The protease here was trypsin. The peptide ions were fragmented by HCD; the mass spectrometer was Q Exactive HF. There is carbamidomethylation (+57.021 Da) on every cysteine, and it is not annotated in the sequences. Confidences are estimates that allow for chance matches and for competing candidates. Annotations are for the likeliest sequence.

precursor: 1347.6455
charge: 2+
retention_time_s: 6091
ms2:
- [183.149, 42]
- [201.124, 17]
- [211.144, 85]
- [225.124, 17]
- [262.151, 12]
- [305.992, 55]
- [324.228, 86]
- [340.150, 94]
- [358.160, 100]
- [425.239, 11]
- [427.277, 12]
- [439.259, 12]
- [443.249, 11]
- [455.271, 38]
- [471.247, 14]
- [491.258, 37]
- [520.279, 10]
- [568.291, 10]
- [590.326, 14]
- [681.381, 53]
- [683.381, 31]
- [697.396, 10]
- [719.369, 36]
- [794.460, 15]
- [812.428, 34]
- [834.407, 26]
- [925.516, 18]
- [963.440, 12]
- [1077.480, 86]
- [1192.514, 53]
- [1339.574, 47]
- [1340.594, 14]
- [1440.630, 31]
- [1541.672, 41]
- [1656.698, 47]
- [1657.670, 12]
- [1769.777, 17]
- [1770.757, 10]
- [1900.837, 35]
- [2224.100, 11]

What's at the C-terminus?
R, arginine.

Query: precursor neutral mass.
Neutral mass: 2693.276 Da; formula: (m/z − 1.00728) × 2.

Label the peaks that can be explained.
y2 262.151 | y4 491.258 | y5 590.326 | y6 719.369 | y7 834.407 | y8 963.440 | y9 1077.480 | y10 1192.514 | y11 1339.574 | y12 1440.630 | y13 1541.672 | y14 1656.698 | y15 1769.777 | y16 1900.837 | b3 358.160 | b4 471.247 | b5 568.291 | b6 681.381 | b7 794.460 | b8 925.516 | b2-H2O 225.124 | b3-H2O 340.150 | a4 443.249 | internal IP-CO 183.149 | internal VT 201.124 | internal IP 211.144 | internal IPL 324.228 | internal LDIP 439.259 | internal PLIM 455.271 | internal PLIMID 683.381

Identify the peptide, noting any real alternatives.
ELDIPLIMIDTTFN[+0.9840]NEDEVTQSR, probability 95%

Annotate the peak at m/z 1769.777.
At m/z 1769.777 the ion is y15, which denotes the last 15 residues (IDTTFNNEDEVTQSR), charge 1+.

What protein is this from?
(R)-2-hydroxyisocaproyl-CoA dehydratase alpha subunit (hadB, Q5U924), residues 130 to 152 (other genes whose proteins hold it: 2).

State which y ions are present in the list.
y2, y4, y5, y6, y7, y8, y9, y10, y11, y12, y13, y14, y15 and y16.

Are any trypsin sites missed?
Zero missed sites.